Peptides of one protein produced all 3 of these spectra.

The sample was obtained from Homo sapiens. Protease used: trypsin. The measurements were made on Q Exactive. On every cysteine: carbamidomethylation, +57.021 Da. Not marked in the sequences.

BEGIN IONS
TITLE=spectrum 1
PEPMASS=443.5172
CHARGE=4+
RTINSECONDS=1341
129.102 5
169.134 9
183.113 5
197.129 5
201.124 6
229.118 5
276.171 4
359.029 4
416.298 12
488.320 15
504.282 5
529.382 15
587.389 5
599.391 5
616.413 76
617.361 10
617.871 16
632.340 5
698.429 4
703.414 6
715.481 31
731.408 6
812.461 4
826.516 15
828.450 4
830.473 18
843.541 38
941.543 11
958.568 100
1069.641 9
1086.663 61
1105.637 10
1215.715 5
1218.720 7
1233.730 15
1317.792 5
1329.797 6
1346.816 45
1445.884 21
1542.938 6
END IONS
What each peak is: y3 at 416.298, y4 at 529.382, y5 at 616.413, y6 at 715.481, y7 at 843.541, y8 at 958.568, y9 at 1086.663, y10 at 1233.730, y11 at 1346.816, y12 at 1445.884, y13 at 1542.938, b2 at 229.118, y1-H2O at 129.102, y5-NH3 at 599.391, y7-NH3 at 826.516, y8-NH3 at 941.543, y9-NH3 at 1069.641, y10-H2O at 1215.715, y11-NH3 at 1329.797, a2 at 201.124, int(PV-CO) at 169.134, int(PV) at 197.129, int(FK) at 276.171, int(VLFK) at 488.320, int(LFKD) at 504.282
Proposed peptide: LDPVLFKDQVSILRK
Chance of being right: 0.99
Other candidates: -

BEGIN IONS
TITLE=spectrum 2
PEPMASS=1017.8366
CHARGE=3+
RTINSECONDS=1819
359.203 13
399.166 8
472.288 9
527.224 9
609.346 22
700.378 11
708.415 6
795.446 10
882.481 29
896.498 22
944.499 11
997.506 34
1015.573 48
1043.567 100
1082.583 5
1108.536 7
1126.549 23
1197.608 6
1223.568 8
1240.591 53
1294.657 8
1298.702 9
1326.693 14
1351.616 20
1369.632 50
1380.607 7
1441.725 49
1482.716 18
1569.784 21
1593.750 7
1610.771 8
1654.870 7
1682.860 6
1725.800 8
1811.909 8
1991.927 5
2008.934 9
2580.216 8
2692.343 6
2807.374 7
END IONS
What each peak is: y3 at 359.203, y4 at 472.288, y5 at 609.346, y6 at 708.415, y7 at 795.446, y8 at 882.481, y9 at 997.506, y10 at 1126.549, y11 at 1240.591, y12 at 1369.632, y13 at 1482.716, y14 at 1610.771, y15 at 1725.800, y17 at 2008.934, y23 at 2692.343, y24 at 2807.374, b6 at 700.378, b8 at 944.499, b9 at 1043.567, b11 at 1326.693, b12 at 1441.725, b13 at 1569.784, b14 at 1682.860, b15 at 1811.909, b22 at 2580.216, y10-H2O at 1108.536, y11-NH3 at 1223.568, y12-H2O at 1351.616, y14-NH3 at 1593.750, a9 at 1015.573, a11 at 1298.702, a14 at 1654.870, int(PWD) at 399.166, int(PWDQ) at 527.224
Proposed peptide: FPDALRPFVPWDQLENEDSSVHISPR
Chance of being right: 0.99
Other candidates: -

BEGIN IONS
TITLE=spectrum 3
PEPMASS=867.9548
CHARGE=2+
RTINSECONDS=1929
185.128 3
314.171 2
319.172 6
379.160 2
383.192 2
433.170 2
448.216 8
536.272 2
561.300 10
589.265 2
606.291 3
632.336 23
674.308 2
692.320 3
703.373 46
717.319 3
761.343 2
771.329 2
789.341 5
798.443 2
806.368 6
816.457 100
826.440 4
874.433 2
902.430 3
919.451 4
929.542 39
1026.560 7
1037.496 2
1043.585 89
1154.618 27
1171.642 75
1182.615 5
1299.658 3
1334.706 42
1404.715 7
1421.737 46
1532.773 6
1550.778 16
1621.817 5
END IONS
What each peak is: y3 at 319.172, y4 at 448.216, y5 at 561.300, y6 at 632.336, y7 at 703.373, y8 at 816.457, y9 at 929.542, y10 at 1043.585, y11 at 1171.642, y12 at 1334.706, y13 at 1421.737, y14 at 1550.778, y15 at 1621.817, b2 at 185.128, b3 at 314.171, b6 at 692.320, b7 at 806.368, b8 at 919.451, y8-H2O at 798.443, y10-NH3 at 1026.560, y11-NH3 at 1154.618, y13-NH3 at 1404.715, y14-H2O at 1532.773, b4-H2O at 383.192, b6-H2O at 674.308, b7-NH3 at 789.341, b8-NH3 at 902.430, int(SYQ) at 379.160
Proposed peptide: IAESYQNILAAIEGSR
Chance of being right: 0.99
Other candidates: -

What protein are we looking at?
Exostosin-1 (EXT1, Q16394).

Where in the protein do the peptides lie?
FPDALRPFVPWDQLENEDSSVHISPR (58-83), IAESYQNILAAIEGSR (127-142), LDPVLFKDQVSILRK (724-738).

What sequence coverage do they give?
Sequence coverage: 57/746 residues, 8%.